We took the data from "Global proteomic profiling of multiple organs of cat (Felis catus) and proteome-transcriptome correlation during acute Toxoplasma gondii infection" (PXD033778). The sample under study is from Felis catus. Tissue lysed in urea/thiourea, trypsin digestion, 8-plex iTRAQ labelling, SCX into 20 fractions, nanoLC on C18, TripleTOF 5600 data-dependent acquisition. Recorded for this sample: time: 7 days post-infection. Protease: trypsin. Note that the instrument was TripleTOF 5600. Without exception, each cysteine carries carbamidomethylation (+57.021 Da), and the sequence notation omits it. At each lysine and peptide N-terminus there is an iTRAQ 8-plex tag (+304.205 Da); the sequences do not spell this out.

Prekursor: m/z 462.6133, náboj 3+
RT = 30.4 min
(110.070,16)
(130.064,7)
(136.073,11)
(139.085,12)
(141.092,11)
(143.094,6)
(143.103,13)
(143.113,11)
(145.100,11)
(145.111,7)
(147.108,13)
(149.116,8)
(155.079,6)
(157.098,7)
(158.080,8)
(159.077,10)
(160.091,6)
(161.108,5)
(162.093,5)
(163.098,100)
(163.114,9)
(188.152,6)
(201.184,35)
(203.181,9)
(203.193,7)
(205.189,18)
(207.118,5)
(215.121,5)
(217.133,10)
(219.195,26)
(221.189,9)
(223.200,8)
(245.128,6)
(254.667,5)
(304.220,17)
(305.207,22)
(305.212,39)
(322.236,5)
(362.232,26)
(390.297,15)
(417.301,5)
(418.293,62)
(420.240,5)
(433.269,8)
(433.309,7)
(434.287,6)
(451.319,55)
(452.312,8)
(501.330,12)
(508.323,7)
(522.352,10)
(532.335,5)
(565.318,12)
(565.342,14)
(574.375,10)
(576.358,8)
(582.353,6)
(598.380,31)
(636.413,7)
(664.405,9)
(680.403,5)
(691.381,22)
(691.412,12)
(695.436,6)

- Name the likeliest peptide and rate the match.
  ITGDPFK
Match confidence: highly likely
Alternative assignments: none close

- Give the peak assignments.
  305.207: cleaved tag, 390.297: a1, 418.293: b1, 434.287: y1-NH3, 451.319: y1, 501.330: b2-H2O, 576.358: b3, 598.380: y2, 691.381: b4, 695.436: y3